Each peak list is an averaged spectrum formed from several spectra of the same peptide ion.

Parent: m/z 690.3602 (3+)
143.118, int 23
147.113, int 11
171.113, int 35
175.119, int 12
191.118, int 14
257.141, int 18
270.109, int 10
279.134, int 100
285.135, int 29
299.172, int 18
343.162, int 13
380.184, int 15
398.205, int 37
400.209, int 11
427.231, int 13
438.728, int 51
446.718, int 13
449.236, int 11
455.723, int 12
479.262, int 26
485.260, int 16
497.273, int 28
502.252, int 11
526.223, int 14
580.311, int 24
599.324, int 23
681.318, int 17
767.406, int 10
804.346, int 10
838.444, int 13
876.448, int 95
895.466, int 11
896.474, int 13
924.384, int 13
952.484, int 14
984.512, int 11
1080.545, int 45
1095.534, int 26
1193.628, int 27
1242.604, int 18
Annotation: 279.134 is y2; 380.184 is y3; 876.448 is y8; 438.728 is y8(2+); 171.113 is b2; 299.172 is b3; 427.231 is b5; 838.444 is b9; 895.466 is b10; 952.484 is b11; 1080.545 is b12; 1193.628 is b13; 143.118 is a2; 270.109 is PGD internal; 398.205 is PGDK internal; 497.273 is PGDKV internal; 526.223 is PGEGGQ internal; 896.474 is b10+i
Candidates, best first:
1. VAQGAKPGEGGQLPGDKVTPY	0.99
Molecular formula: C91H145N25O30
Matched intensity: 62%
Bonds covered: 10 of 20
From protein: Glutamate synthase [NADPH] large chain (gltB, P09831)

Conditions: The analysed material came from Escherichia coli. Fragmentation was done with HCD.